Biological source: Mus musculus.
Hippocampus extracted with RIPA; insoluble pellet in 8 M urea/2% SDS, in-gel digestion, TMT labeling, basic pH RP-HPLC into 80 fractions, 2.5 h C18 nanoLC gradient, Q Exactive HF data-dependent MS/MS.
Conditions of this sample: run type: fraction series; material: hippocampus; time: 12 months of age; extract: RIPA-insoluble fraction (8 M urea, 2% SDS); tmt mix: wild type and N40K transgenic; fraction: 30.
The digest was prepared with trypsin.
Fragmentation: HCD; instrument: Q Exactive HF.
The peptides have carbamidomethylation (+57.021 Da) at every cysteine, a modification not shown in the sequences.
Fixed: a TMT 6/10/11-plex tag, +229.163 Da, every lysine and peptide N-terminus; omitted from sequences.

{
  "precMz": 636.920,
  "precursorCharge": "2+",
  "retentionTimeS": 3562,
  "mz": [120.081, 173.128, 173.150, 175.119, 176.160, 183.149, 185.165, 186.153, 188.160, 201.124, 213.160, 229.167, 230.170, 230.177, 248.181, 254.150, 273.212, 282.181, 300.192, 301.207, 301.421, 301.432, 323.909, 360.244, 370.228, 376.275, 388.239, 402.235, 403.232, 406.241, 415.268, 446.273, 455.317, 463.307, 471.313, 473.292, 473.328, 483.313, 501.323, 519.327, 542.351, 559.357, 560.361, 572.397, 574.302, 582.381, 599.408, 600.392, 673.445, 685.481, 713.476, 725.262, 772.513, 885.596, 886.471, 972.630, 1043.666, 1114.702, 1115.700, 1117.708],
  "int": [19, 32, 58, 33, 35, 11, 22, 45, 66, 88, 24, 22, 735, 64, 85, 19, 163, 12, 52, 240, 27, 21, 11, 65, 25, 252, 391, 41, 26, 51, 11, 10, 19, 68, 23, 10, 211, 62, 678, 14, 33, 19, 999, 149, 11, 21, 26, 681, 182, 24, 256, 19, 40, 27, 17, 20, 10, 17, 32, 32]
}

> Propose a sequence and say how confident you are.
1. ASLVIPSK (very strong, 99%)

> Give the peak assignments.
y_1 +K at 376.28; y_2 +S at 463.31; y_3 +P at 560.36; y_4 +I at 673.45; y_5 +V at 772.51; y_6 +L at 885.60; y_7 +S at 972.63; b_1 +A at 301.21; b_2 +S at 388.24; b_3 +L at 501.32; b_4 +V at 600.39; b_5 +I at 713.48; y_3-H2O at 542.35; b_2-H2O at 370.23; b_3-H2O at 483.31; b_4-H2O at 582.38; a_1 at 273.21; a_2 at 360.24; a_3 at 473.33; a_4 at 572.40; a_5 at 685.48; SL-CO internal at 173.13; LV-CO internal at 185.17; SL internal at 201.12; LV internal at 213.16; SLV-H2O internal at 282.18; SLV internal at 300.19; intact tag at 230.17

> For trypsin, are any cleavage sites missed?
Zero.

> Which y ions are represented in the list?
y1, y2, y3, y4, y5, y6 and y7.